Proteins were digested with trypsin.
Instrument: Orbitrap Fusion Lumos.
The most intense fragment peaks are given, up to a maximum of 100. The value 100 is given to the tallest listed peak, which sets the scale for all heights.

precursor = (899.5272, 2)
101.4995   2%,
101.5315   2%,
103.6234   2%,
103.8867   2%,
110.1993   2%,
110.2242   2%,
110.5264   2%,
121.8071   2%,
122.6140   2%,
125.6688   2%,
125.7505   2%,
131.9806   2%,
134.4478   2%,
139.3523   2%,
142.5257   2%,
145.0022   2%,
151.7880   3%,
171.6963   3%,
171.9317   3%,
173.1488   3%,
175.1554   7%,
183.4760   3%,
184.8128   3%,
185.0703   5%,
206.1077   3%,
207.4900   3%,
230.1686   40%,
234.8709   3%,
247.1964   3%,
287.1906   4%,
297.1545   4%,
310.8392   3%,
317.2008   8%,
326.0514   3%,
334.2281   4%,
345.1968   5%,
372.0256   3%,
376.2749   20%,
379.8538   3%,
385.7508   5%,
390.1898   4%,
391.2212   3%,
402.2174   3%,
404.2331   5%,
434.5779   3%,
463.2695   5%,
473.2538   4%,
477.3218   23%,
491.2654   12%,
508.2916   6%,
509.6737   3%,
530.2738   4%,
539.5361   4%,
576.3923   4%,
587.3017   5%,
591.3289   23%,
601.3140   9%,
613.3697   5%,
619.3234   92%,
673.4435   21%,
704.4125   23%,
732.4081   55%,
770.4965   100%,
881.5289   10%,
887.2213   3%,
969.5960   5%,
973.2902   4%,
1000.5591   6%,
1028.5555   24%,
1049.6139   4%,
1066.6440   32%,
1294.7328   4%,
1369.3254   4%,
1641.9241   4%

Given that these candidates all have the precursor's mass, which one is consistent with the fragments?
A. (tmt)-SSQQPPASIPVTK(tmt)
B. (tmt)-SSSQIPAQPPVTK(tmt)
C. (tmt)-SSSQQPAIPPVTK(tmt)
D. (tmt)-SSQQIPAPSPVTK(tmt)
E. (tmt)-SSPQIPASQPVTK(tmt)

Selected: B, (tmt)-SSSQIPAQPPVTK(tmt).

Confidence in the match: 99%
Fragment annotation: cleaved tag = 230.1686 | internal PAQ = 297.1545 | b1 = 317.2008 | y1 = 376.2749 | b2 = 404.2331 | a3 = 463.2695 | b3-H2O = 473.2538 | y2 = 477.3218 | b3 = 491.2654 | y3 = 576.3923 | a4 = 591.3289 | b4-H2O = 601.3140 | b4 = 619.3234 | y4 = 673.4435 | a5 = 704.4125 | b5 = 732.4081 | y5 = 770.4965 | y6-NH3 = 881.5289 | y7 = 969.5960 | a8 = 1000.5591 | b8 = 1028.5555 | y8-NH3 = 1049.6139 | y8 = 1066.6440